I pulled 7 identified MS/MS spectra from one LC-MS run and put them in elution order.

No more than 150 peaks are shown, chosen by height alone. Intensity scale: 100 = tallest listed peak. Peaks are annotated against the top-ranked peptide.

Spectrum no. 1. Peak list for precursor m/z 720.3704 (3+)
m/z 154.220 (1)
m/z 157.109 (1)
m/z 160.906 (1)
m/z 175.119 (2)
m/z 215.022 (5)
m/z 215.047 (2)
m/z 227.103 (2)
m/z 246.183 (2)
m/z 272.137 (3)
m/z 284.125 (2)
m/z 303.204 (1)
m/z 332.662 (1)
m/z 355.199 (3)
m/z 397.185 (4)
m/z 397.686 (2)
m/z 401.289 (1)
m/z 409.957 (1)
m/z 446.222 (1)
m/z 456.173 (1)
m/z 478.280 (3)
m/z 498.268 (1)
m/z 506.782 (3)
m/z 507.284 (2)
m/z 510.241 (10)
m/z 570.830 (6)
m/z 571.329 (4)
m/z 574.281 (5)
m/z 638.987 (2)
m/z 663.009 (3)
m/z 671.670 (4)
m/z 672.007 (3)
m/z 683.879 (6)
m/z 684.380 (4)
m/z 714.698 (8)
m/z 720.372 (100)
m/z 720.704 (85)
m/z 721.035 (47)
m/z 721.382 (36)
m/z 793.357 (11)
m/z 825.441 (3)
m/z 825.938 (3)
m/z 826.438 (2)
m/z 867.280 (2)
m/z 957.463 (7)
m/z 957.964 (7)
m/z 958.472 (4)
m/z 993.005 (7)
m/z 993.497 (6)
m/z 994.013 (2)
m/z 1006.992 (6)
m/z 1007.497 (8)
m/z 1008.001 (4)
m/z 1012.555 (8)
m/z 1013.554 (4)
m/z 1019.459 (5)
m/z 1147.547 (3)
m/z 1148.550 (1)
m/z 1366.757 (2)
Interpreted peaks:
246.183,y2
303.204,y3
1012.555,y10
506.782,y10²⁺
570.830,y11²⁺
1366.757,y13
683.879,y13²⁺
825.441,y16²⁺
272.137,b2
510.241,b4
332.662,b6²⁺
793.357,b7
397.185,b7²⁺
1019.459,b9
1147.547,b10
574.281,b10²⁺
957.463,b18²⁺
1006.992,b19²⁺
498.268,y10-NH3²⁺
993.005,y19-H2O²⁺
714.698,prec-NH3³⁺
720.372,prec³⁺
227.103,int(EP)
284.125,int(PGE)
355.199,int(PEK)
397.686,b7²⁺ isotope
507.284,y10²⁺ isotope
571.329,y11²⁺ isotope
684.380,y13²⁺ isotope
720.704,prec³⁺ isotope
721.035,prec³⁺ 2nd isotope
825.938,y16²⁺ isotope
826.438,y16²⁺ 2nd isotope
957.964,b18²⁺ isotope
958.472,b18²⁺ 2nd isotope
1007.497,b19²⁺ isotope
1008.001,b19²⁺ 2nd isotope
1013.554,y10 isotope
1148.550,b10 isotope
Best match: RDTHPGEPEKPPRSSANGVK (0.90)
Mods: none | Precursor error: +0.7 ppm | Intensity explained: 83% | Bond coverage: 9 of 19 | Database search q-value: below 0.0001 | Observed mass: 2158.089 Da

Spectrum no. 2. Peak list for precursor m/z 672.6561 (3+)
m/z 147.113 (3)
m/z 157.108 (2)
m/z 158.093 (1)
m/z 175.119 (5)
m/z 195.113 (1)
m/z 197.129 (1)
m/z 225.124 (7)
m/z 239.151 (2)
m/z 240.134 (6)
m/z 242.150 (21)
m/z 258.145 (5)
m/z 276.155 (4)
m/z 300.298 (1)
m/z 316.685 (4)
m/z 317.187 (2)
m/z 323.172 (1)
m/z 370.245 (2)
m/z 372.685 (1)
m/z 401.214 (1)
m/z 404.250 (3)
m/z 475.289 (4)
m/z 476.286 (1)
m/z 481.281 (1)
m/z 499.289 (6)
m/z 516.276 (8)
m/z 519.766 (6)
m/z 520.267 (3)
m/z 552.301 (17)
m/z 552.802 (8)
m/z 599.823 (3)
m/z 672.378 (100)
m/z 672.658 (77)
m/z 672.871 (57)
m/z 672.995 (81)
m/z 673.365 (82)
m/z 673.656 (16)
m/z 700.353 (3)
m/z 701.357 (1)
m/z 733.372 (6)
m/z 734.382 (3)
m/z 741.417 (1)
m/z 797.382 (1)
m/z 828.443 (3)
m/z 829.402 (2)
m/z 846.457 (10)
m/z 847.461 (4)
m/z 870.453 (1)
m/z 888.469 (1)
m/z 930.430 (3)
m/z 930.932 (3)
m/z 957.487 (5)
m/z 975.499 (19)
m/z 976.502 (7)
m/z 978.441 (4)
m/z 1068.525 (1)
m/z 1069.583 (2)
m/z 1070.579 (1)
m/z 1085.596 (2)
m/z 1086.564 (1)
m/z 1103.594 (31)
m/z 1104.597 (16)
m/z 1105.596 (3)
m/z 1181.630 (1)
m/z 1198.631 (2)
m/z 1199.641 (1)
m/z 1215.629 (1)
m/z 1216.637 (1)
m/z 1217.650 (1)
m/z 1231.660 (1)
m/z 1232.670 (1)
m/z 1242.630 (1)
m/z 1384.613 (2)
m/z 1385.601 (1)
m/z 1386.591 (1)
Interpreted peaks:
175.119,y1
316.685,y5²⁺
519.766,y9²⁺
797.382,y15²⁺
930.430,y17²⁺
978.441,b9
1384.613,b13
157.108,y1-H2O
158.093,y1-NH3
276.155,b2-H2O
672.658,prec³⁺
317.187,y5²⁺ isotope
520.267,y9²⁺ isotope
672.995,prec³⁺ isotope
930.932,y17²⁺ isotope
Best match: RHEQSGGPEHGPDRGPFR (0.90)
Mods: none | Precursor error: -0.3 ppm | Intensity explained: 29% | Bond coverage: 5 of 17 | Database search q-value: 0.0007 | Observed mass: 2014.946 Da
Looks chimeric with: IQKELEEAKEK, charge 2, m/z 672.87; its peaks: y1 147.113, b2 242.150, b3 370.245, y3 404.250, y4 475.289, b4 499.289, y6 733.372, b6 741.417, y7 846.457, b7 870.453, y8 975.499, b9 1069.583, y9 1103.594, b10 1198.631, y10 1231.660

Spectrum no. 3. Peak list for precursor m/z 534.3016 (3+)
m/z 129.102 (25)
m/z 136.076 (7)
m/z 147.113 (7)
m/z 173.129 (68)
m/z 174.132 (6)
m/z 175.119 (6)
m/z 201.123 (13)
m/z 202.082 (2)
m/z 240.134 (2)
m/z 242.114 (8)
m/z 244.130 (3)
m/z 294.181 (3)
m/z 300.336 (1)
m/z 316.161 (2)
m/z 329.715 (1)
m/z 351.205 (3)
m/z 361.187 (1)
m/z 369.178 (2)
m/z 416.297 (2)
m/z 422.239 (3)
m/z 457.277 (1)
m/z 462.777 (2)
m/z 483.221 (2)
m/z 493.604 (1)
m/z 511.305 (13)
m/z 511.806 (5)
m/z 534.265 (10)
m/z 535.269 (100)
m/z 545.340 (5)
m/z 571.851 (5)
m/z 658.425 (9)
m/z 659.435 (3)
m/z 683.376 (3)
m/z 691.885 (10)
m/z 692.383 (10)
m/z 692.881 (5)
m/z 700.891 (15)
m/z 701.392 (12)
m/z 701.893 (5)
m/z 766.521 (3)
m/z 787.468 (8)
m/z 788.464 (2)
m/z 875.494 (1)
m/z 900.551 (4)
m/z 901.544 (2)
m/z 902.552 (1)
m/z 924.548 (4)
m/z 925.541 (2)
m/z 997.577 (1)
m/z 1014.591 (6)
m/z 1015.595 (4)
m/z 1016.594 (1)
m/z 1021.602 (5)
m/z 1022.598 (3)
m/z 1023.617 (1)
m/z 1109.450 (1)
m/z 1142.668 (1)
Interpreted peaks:
147.113,y1
416.297,y3
545.340,y4
658.425,y5
329.715,y5²⁺
787.468,y6
900.551,y7
1014.591,y8
571.851,y9²⁺
700.891,y11²⁺
201.123,b2
129.102,y1-H2O
997.577,y8-NH3
691.885,y11-H2O²⁺
692.383,y11-NH3²⁺
173.129,a2
174.132,a2 isotope
692.881,y11-NH3²⁺ isotope
701.392,y11²⁺ isotope
701.893,y11²⁺ 2nd isotope
788.464,y6 isotope
1015.595,y8 isotope
1016.594,y8 2nd isotope
Best match: TVEEKNLEIERLK (0.99)
Mods: none | Precursor error: -0.1 ppm | Intensity explained: 52% | Bond coverage: 9 of 12 | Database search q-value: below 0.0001 | Observed mass: 1599.883 Da

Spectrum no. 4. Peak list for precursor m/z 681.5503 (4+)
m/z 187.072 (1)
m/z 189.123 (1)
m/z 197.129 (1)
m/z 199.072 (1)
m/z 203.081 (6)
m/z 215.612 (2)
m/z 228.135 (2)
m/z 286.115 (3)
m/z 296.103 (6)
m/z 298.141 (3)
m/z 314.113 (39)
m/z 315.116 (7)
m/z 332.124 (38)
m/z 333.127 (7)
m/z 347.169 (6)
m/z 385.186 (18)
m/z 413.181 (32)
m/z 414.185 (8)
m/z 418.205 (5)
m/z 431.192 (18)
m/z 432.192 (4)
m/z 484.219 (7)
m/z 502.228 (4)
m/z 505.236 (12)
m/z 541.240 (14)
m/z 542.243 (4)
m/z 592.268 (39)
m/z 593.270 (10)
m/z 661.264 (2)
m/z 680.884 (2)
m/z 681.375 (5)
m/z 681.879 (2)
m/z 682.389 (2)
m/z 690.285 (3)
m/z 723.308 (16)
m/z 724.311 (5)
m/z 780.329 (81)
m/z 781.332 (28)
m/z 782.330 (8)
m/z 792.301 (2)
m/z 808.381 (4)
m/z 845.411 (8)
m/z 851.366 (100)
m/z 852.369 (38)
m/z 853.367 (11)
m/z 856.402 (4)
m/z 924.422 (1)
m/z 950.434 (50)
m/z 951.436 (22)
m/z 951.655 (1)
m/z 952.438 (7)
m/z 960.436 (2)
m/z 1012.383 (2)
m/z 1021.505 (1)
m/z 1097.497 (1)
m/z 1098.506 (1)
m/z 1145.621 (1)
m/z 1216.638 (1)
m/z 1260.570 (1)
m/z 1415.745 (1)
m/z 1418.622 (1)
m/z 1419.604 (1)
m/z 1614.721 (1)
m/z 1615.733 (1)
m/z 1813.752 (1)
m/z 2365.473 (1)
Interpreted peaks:
845.411,y8
960.436,y9
1097.497,y10
1260.570,y11
1418.622,y13
856.402,y16²⁺
661.264,b6
792.301,b7
1012.383,b9
723.308,b14-H2O²⁺
1098.506,y10 isotope
Best match: NDKDGMMYGPPVGTYHDPSTQEAGR (0.90)
Mods: none | Precursor error: -1.1 ppm | Intensity explained: 5% | Bond coverage: 8 of 24 | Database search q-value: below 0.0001 | Observed mass: 2722.172 Da

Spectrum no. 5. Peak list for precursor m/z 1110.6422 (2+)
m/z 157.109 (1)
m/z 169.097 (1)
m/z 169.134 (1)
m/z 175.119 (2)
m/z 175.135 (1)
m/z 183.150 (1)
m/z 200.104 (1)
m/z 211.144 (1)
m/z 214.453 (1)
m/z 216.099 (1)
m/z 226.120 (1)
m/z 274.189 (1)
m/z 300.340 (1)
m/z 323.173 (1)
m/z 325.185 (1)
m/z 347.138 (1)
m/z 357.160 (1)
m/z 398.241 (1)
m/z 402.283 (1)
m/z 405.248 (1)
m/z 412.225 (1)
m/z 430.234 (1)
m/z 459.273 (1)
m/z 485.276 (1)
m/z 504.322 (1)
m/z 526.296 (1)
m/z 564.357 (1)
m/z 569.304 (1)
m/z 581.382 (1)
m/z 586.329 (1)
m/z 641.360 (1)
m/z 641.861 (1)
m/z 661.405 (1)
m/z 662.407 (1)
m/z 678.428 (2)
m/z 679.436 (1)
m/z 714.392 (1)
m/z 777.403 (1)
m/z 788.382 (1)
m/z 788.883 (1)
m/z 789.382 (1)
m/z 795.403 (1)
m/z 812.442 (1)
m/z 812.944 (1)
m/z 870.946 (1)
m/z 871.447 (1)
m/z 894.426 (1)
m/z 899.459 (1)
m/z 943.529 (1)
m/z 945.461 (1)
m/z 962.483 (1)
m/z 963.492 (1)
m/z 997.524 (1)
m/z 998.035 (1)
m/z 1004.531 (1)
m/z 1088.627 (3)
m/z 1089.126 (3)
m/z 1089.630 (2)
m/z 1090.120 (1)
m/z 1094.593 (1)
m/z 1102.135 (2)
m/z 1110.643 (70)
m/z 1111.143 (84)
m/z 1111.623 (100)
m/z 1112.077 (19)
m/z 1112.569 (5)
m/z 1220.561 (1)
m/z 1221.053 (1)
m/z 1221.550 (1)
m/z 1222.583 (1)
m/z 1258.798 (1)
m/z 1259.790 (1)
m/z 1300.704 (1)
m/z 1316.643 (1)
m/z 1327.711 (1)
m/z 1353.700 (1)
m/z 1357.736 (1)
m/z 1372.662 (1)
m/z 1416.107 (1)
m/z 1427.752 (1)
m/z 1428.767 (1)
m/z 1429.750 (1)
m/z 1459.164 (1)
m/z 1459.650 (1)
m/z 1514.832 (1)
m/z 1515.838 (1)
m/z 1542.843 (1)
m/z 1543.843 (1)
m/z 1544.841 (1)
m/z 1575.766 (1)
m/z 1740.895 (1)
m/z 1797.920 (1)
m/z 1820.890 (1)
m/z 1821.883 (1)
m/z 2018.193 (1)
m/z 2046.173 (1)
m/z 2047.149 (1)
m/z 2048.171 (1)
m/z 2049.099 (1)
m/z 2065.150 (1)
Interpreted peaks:
175.119,y1
274.189,y2
581.382,y5
678.428,y6
1258.798,y12
430.234,b4
962.483,b9
1429.750,b14
1542.843,b15
2046.173,b20
157.109,y1-H2O
564.357,y5-NH3
661.405,y6-NH3
412.225,b4-H2O
788.382,b8-H2O
945.461,b9-NH3
1102.135,prec-NH3²⁺
1110.643,prec²⁺
405.248,int(IPPP)
504.322,int(PPPLV)
662.407,y6-NH3 isotope
679.436,y6 isotope
789.382,b8-H2O isotope
963.492,b9 isotope
1111.143,prec²⁺ isotope
1259.790,y12 isotope
1543.843,b15 isotope
1544.841,b15 2nd isotope
Best match: TSLQTSSTRIPGSIIPPPLVR (0.90)
Mods: none | Precursor error: +2.7 ppm | Intensity explained: 53% | Bond coverage: 7 of 20 | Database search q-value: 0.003 | Observed mass: 2219.270 Da

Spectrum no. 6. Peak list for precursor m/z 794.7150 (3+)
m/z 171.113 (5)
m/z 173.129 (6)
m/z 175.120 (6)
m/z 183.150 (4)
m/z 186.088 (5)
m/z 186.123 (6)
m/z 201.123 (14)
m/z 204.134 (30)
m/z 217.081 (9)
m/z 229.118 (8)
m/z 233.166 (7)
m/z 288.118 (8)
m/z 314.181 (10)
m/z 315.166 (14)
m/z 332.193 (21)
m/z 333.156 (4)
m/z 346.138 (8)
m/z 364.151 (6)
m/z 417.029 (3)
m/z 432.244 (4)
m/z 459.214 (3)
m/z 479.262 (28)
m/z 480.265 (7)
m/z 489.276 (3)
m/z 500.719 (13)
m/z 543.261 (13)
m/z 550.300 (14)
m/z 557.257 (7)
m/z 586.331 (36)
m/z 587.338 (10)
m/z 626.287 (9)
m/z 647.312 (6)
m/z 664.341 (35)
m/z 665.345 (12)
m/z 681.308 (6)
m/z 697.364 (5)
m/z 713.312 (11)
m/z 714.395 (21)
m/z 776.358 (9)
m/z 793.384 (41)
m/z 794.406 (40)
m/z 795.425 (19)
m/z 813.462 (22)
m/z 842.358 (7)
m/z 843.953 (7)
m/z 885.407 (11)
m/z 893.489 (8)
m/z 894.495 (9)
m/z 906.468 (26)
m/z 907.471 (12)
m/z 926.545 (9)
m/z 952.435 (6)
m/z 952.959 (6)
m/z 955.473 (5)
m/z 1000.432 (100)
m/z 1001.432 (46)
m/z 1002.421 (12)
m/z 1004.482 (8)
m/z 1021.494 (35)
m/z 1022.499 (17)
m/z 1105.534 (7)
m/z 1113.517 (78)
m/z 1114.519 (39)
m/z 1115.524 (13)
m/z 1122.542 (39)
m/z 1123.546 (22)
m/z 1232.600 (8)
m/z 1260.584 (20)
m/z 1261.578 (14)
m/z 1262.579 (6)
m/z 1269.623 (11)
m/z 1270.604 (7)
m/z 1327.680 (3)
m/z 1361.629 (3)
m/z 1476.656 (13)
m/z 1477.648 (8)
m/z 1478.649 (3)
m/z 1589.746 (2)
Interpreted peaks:
204.134,y2
332.193,y3
479.262,y4
550.300,y5
664.341,y6
906.468,y8
1021.494,y9
1122.542,y10
1269.623,y11
1004.482,y18²⁺
288.118,b3
885.407,b9
1000.432,b10
500.719,b10²⁺
1113.517,b11
557.257,b11²⁺
1260.584,b12
1361.629,b13
1476.656,b14
1589.746,b15
952.435,b18²⁺
186.123,y2-H2O
314.181,y3-H2O
315.166,y3-NH3
647.312,y6-NH3
776.358,y7-NH3
186.088,int(NA)
201.123,int(DL-CO)
217.081,int(ES)
229.118,int(DL)
333.156,int(NAF)
346.138,int(FTD-H2O)
364.151,int(FTD)
626.287,int(PRDAAD)
480.265,y4 isotope
665.345,y6 isotope
907.471,y8 isotope
1001.432,b10 isotope
1022.499,y9 isotope
1114.519,b11 isotope
1115.524,b11 2nd isotope
1123.546,y10 isotope
1261.578,b12 isotope
1262.579,b12 2nd isotope
1477.648,b14 isotope
1478.649,b14 2nd isotope
Best match: SAESPRDAADLFTDLENAFQGK (0.99)
Mods: none | Precursor error: +4.0 ppm | Intensity explained: 70% | Bond coverage: 14 of 21 | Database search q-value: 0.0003 | Observed mass: 2381.123 Da

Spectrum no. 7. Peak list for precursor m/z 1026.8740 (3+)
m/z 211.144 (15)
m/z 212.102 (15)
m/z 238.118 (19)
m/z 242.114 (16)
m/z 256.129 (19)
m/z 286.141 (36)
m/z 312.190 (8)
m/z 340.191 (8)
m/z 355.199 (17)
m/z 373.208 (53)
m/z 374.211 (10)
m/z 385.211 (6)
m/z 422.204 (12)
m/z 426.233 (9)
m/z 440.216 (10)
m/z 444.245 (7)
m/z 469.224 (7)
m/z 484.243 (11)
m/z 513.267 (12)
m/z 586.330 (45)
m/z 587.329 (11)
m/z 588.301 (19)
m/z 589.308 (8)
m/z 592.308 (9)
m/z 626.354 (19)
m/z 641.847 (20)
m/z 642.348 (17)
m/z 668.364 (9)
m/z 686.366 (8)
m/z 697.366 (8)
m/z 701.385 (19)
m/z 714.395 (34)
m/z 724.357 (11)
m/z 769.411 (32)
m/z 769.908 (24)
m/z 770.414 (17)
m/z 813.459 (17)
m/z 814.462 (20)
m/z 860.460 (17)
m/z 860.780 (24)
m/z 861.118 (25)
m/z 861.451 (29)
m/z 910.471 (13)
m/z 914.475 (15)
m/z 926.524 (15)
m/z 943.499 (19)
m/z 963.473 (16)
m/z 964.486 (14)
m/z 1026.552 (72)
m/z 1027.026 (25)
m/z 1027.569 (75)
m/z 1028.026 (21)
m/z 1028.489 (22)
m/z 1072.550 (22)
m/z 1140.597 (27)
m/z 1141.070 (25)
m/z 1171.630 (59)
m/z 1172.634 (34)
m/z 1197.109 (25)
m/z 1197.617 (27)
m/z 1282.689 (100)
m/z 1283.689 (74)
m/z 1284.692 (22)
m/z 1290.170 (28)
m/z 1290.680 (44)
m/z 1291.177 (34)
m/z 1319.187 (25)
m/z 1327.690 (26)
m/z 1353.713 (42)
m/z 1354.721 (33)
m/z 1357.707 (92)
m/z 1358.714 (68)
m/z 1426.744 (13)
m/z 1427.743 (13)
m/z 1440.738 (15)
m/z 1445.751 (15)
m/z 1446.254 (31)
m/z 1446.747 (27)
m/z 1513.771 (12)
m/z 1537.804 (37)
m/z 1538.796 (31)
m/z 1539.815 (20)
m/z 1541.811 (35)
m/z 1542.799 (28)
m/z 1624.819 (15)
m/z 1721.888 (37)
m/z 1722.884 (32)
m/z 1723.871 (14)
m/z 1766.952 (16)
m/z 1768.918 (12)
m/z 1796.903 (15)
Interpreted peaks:
588.301,y5
701.385,y6
814.462,y7
943.499,y8
1072.550,y9
1282.689,y11
641.847,y11²⁺
1353.713,y12
1440.738,y13
1537.804,y14
769.411,y14²⁺
1624.819,y15
1721.888,y16
1140.597,y20²⁺
1197.109,y21²⁺
373.208,b4
444.245,b5
686.366,b7
1171.630,b11
586.330,b11²⁺
1357.707,b12
1541.811,b14
1796.903,b17
484.243,y4-NH3
286.141,y5-NH3²⁺
242.114,b3-H2O
355.199,b4-H2O
426.233,b5-H2O
668.364,b7-H2O
1768.918,a17
211.144,int(PI)
238.118,int(PSA-H2O)
256.129,int(PSA)
440.216,int(PSPSA)
374.211,b4 isotope
589.308,y5 isotope
642.348,y11²⁺ isotope
769.908,y14²⁺ isotope
770.414,y14²⁺ 2nd isotope
1172.634,b11 isotope
1197.617,y21²⁺ isotope
1283.689,y11 isotope
1284.692,y11 2nd isotope
1354.721,y12 isotope
1358.714,b12 isotope
1538.796,y14 isotope
1722.884,y16 isotope
Best match: TASLAELISREWPSPSAPIEEILSQPEK (0.99)
Mods: none | Precursor error: +2.6 ppm | Intensity explained: 59% | Bond coverage: 16 of 27 | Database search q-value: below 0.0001 | Observed mass: 3077.600 Da

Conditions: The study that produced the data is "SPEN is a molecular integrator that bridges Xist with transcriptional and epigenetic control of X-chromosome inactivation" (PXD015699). organism=Mus musculus. Sample details: material: nuclear extract; extract: GFP-trap immunoprecipitate. The protein sample was treated with trypsin for digestion. The fragmentation method was HCD, and the measurements were made on Q Exactive HF-X.